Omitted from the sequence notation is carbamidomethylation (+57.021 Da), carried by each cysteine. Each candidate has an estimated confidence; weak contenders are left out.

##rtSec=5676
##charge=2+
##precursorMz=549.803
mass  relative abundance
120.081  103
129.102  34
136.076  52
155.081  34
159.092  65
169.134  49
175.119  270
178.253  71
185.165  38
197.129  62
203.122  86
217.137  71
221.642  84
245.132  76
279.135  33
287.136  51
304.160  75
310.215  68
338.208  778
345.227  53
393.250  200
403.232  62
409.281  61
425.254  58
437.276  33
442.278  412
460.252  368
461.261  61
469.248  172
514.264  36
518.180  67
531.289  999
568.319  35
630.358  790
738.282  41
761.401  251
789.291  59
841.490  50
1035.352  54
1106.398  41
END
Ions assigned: 531.29 -> y5; 630.36 -> y6; 338.21 -> b3; 460.25 -> y4; 175.12 -> y1; 761.40 -> y7; 469.25 -> b4; 245.13 -> int(LM); 304.16 -> y2; 217.14 -> int(LM-CO); 310.22 -> a3; 403.23 -> y3; 197.13 -> a2; 287.14 -> y2-NH3; 514.26 -> y5-NH3; 568.32 -> b5
Possible identities:
#1 (-17.03)-QILMVAGVER (confidence 99%)
Molecular formula: C48H83N13O14S
Share of listed intensity explained: 69%
Neutral mass: 1097.591 Da
Order not fixed by the main ion series: Q1-L3

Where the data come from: The sample is from Moorella thermoacetica ATCC 39073. Recorded for this sample: strain: ATCC 39073. The sample was digested using trypsin. Spectra were acquired by HCD fragmentation; the instrument was Orbitrap Fusion Lumos.